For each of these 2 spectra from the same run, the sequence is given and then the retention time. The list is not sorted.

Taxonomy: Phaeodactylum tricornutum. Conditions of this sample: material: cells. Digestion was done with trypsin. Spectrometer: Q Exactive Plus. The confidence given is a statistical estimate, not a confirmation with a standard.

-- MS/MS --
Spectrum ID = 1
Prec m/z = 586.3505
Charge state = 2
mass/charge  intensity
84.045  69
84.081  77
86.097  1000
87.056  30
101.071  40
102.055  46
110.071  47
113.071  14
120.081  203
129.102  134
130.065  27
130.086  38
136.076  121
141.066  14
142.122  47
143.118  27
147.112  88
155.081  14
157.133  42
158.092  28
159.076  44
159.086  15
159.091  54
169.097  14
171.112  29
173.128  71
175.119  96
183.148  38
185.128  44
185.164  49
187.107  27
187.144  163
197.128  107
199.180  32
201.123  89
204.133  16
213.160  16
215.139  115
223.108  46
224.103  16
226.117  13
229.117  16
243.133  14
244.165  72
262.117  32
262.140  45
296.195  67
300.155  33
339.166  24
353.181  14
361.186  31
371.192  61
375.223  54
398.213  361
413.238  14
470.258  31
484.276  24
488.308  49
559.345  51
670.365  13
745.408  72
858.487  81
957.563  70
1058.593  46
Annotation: 147.112: y_1 +K | 262.140: y_2 +D | 375.223: y_3 +L | 488.308: y_4 +L | 559.345: y_5 +A | 745.408: y_6 +E[Carbamidomethyl] | 858.487: y_7 +L | 957.563: y_8 +V | 1058.593: y_9 +T | 215.139: b_2 +IT | 129.102: y_1-H2O | 130.086: y_1-NH3 | 197.128: b_2-H2O | 296.195: b_3-H2O | 187.144: a_2 | 157.133: AL-CO internal | 173.128: TV-CO internal | 185.128: AL internal | 185.164: VL-CO internal | 201.123: TV internal | 213.160: VL internal | 229.117: LD internal | 300.155: LE[Carbamidomethyl] internal | 353.181: LE[Carbamidomethyl]A-H2O internal | 371.192: LE[Carbamidomethyl]A internal | 413.238: ALLD internal | 470.258: VLE[Carbamidomethyl]A internal | 484.276: LE[Carbamidomethyl]AL internal | 84.081: imm. K-NH3 | 86.097: imm. L/I
Candidate: ITVLE[Carbamidomethyl]ALLDK
Confidence: probable
RT: 66.6 min

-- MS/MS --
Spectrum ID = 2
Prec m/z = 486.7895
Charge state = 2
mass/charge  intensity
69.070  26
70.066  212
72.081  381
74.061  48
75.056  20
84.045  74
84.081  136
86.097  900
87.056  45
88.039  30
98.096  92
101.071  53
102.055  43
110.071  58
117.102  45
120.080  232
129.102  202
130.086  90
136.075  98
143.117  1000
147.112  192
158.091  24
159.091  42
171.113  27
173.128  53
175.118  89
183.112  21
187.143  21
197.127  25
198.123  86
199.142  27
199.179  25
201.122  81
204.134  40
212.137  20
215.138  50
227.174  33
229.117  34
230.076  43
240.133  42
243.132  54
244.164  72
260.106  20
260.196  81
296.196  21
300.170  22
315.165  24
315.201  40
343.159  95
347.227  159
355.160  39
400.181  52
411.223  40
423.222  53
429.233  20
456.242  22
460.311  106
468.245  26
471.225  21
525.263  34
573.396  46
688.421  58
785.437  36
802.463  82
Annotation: 147.112: y_1 +K | 260.196: y_2 +I | 347.227: y_3 +S | 460.311: y_4 +I | 573.396: y_5 +I | 688.421: y_6 +D | 802.463: y_7 +N | 171.113: b_1 +[Carbamidomethyl]-L | 400.181: b_3 +ND | 129.102: y_1-H2O | 130.086: y_1-NH3 | 785.437: y_7-NH3 | 143.117: a_1 | 173.128: IS-CO internal | 183.112: IS-H2O internal | 199.179: II-CO internal | 201.122: IS internal | 227.174: II internal | 229.117: DI internal | 230.076: ND internal | 343.159: NDI internal | 429.233: DIIS internal | 456.242: NDII internal | 84.081: imm. K-NH3 | 86.097: imm. L/I | 87.056: imm. N | 88.039: imm. D
Candidate: [Carbamidomethyl]-LNDIISIK
Confidence: probable
RT: 43.7 min